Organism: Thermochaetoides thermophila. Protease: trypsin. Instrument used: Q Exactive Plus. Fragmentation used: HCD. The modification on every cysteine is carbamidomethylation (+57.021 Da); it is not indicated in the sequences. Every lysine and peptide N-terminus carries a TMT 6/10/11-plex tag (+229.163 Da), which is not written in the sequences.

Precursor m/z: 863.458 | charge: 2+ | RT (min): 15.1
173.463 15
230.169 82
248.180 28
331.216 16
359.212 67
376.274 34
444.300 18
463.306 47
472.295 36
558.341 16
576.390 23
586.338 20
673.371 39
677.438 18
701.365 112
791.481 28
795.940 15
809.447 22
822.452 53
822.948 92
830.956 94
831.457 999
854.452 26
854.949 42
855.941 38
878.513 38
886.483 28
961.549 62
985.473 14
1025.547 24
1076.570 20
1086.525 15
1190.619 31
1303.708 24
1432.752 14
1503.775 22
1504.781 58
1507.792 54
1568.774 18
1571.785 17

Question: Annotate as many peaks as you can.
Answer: 376.274 (y1 +K), 463.306 (y2 +S), 576.390 (y3 +L), 677.438 (y4 +T), 791.481 (y5 +N), 878.513 (y6 +S), 1025.547 (y7 +M(ox)), 359.212 (b1 +E), 472.295 (b2 +I), 586.338 (b3 +N), 701.365 (b4 +D), 961.549 (y7-CH4SO), 1076.570 (y8-CH4SO), 1190.619 (y9-CH4SO), 1303.708 (y10-CH4SO), 985.473 (b7-CH4SO), 1086.525 (b8-CH4SO), 331.216 (a1), 444.300 (a2), 558.341 (a3), 673.371 (a4), 831.457 (parent-CH4SO++), 854.452 (parent-H2O++), 854.949 (parent-NH3++), 230.169 (tag ion)

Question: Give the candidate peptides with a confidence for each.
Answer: EINDM(ox)SNTLSK
Estimated confidence: 0.99

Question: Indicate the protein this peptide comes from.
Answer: Nucleoporin NSP1 (NSP1, G0SBQ3, Chaetomium thermophilum), residues 598 to 608.